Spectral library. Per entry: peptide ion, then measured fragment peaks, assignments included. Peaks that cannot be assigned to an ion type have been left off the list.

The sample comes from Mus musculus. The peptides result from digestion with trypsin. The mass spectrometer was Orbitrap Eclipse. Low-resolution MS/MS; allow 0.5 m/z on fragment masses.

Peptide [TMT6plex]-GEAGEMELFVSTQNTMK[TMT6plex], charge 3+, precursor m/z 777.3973
287.29,4 (b1);
376.30,40 (y1);
377.23,8 (y1 13C);
388.32,4 (a2);
416.30,12 (b2);
467.24,14 (b7^2 or y6-18^2);
487.33,7 (b3);
507.46,25 (y2);
508.43,5 (y2 13C);
544.45,12 (b4);
608.30,27 (y3);
673.36,64 (b5);
674.41,18 (b5 13C);
705.38,9 (y4-17);
722.43,24 (y4);
723.38,8 (y4 13C);
804.43,39 (b6);
805.38,13 (b6 13C);
832.46,4 (y5-18);
833.38,9 (y5-17);
850.47,8 (y5);
905.44,15 (a7);
933.45,100 (b7);
934.47,56 (b7 13C);
951.51,9 (y6);
952.46,5 (y6 13C);
1038.55,21 (y7);
1039.51,10 (y7 13C);
1046.49,52 (b8);
1047.52,38 (b8 13C);
1193.53,23 (b9);
1194.69,13 (b9 13C)
Certainty: firm

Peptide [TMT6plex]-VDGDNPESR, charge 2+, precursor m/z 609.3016
244.16,3 (y2-18);
262.18,92 (y2);
301.31,18 (a1);
329.24,20 (b1);
444.34,38 (b2);
470.32,5 (y4-18);
471.27,11 (y4-17);
488.30,16 (y4);
501.31,8 (b3);
600.30,19 (p-18^2);
602.39,92 (y5);
616.36,100 (b4);
702.37,9 (a5);
712.38,2 (b5-18);
713.41,4 (b5-17);
730.48,86 (b5);
774.32,53 (y7);
827.50,7 (b6);
871.41,2 (y8-18);
889.37,19 (y8);
928.50,15 (a7);
939.43,2 (b7-17);
956.44,40 (b7);
1043.47,11 (b8)
Certainty: firm

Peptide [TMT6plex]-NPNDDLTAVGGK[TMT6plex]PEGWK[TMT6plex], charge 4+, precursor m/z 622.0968
316.20,2 (a1);
344.20,30 (b1);
376.26,11 (y1);
500.42,12 (b7^2);
555.29,6 (b3);
562.41,3 (y2);
619.36,13 (y3);
630.71,19 (y7^2);
659.25,100 (y8^2);
670.36,11 (b4);
671.39,3 (b4 13C);
708.80,57 (y9^2);
744.31,31 (y10^2);
748.49,4 (y4);
768.31,3 (b5-17);
785.30,56 (b5);
786.26,33 (b5 13C);
794.70,17 (y11^2);
845.43,28 (y5);
846.46,13 (y5 13C);
898.44,11 (b6);
981.51,8 (b7-18);
999.49,5 (b7);
1000.47,2 (b7 13C);
1070.53,5 (b8)
Certainty: firm

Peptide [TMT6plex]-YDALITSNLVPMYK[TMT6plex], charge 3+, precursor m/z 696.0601
376.30,19 (y1);
377.33,4 (y1 13C);
384.38,23 (y4^2);
393.28,3 (b1);
403.45,14 (b5^2);
454.01,22 (b6^2);
488.51,12 (b7-18^2);
508.22,10 (b2);
509.24,3 (b2 13C);
539.33,44 (y2);
540.38,14 (y2 13C);
579.31,20 (b3);
580.28,6 (b3 13C);
611.29,22 (b9^2);
670.34,20 (y3);
671.40,8 (y3 13C);
692.44,77 (b4);
693.60,34 (b4 13C);
767.42,100 (y4);
768.35,63 (y4 13C);
777.43,4 (a5);
805.39,49 (b5);
806.48,29 (b5 13C);
866.53,8 (y5);
867.54,3 (y5 13C);
888.52,7 (b6-18);
889.46,4 (b6-18 13C);
906.50,10 (b6);
907.35,6 (b6 13C);
975.52,10 (b7-18);
976.49,7 (b7-18 13C);
993.54,5 (b7);
994.48,4 (b7 13C);
1089.54,8 (b8-18);
1107.58,25 (b8);
1108.58,16 (b8 13C);
1220.65,10 (b9);
1221.62,7 (b9 13C);
1319.71,3 (b10)
Certainty: firm

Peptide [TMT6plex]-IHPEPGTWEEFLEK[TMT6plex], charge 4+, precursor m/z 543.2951
309.84,4 (y3^2);
315.30,7 (a1);
343.32,16 (b1);
353.98,19 (b4^2);
376.35,54 (y1);
377.22,12 (y1 13C);
430.88,12 (b6^2);
452.37,6 (a2);
472.52,34 (b7-18^2);
480.36,45 (b2);
487.40,13 (y2-18);
505.38,100 (y2);
506.41,23 (y2 13C);
565.63,12 (b8-18^2);
574.62,18 (b8^2);
618.44,41 (y3);
638.75,17 (b9^2);
703.25,15 (b10^2);
706.46,70 (b4);
707.59,35 (b4 13C);
765.45,11 (y4);
766.49,6 (y4 13C);
860.46,4 (b6);
861.47,2 (b6 13C);
894.53,3 (y5);
943.51,8 (b7-18);
944.51,5 (b7-18 13C);
961.55,9 (b7);
962.56,6 (b7 13C);
1147.63,3 (b8)
Certainty: firm

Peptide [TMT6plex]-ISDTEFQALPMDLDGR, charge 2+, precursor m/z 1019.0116
232.18,100 (y2);
315.29,28 (a1);
330.09,6 (y3-17);
343.31,17 (b1);
347.27,7 (y3);
412.17,4 (b2-18);
430.33,10 (b2);
460.26,29 (y4);
545.40,39 (b3);
546.35,15 (b3 13C);
557.19,4 (y5-18);
646.47,13 (b4);
688.41,4 (y6-18);
747.40,10 (a5);
775.36,26 (b5);
776.41,15 (b5 13C);
803.29,14 (y7);
804.40,16 (y14^2);
894.53,6 (a6);
916.39,5 (y8);
922.42,11 (b6);
1050.51,17 (b7);
1098.55,3 (y10-17);
1104.55,2 (b8-17);
1121.53,13 (b8);
1234.75,6 (b9);
1262.61,3 (y11);
1391.62,3 (y12);
1392.70,3 (y12 13C)
Certainty: firm